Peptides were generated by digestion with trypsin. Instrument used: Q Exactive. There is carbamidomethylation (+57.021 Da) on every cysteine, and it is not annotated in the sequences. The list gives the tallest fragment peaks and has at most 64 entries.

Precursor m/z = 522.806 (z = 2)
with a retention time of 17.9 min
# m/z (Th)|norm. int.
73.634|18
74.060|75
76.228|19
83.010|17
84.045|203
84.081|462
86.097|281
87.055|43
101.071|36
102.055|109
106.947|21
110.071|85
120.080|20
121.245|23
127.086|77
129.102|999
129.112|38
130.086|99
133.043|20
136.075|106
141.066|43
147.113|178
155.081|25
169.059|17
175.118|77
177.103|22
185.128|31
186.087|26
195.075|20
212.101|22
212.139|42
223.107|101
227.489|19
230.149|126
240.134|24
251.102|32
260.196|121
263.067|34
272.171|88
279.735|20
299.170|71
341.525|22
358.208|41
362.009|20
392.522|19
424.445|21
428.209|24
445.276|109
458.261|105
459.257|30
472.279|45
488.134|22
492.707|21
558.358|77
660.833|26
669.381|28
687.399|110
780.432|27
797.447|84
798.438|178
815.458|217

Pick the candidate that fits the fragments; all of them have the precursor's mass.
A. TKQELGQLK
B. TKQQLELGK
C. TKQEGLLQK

Choose A, TKQELGQLK. Per candidate, the matched b and y ions number 9 for A, 6 for B and 7 for C.

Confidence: confident
Fragment assignments:
74.060  a1
84.045  immonium E-H2O
84.081  immonium K-NH3
86.097  immonium L/I
101.071  immonium Q
102.055  immonium E
129.102  y1-H2O
130.086  y1-NH3
147.113  y1
212.139  b2-H2O
230.149  b2
260.196  y2
299.170  int(LGQ)
358.208  b3
445.276  y4
472.279  y8^2
558.358  y5
687.399  y6
797.447  y7-H2O
798.438  y7-NH3
815.458  y7